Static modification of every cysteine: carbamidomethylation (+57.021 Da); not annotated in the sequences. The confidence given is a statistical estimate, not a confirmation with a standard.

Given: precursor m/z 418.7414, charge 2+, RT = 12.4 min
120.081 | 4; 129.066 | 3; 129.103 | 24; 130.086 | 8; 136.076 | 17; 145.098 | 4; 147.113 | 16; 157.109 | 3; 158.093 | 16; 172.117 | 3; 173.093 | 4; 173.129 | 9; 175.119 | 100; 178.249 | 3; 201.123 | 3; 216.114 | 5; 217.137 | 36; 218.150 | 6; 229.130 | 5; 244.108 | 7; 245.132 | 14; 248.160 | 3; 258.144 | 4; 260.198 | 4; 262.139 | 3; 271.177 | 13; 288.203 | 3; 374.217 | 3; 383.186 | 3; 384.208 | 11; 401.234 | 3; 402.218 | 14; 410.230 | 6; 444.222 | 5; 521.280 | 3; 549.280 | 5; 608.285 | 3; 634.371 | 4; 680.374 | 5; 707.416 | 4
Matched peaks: y1 +R = 175.12; y2 +L = 288.20; y6 = 680.37; b5 = 549.28; y1-H2O = 157.11; y1-NH3 = 158.09; y2-NH3 = 271.18; a5 = 521.28; parent-NH3^2 = 410.23; internal TA-CO = 145.10; internal TA = 173.09; Imm-Y = 136.08
Sequence: RGYTALR
Estimated probability: 95%
Chemical formula: C36H61N13O10; Explained intensity: 46%; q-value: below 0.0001

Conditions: The sample material stems from Moorella thermoacetica ATCC 39073. Sample details: strain: ATCC 39073. The digestion used trypsin. Tandem mass spectra were obtained on Orbitrap Fusion Lumos by means of HCD fragmentation.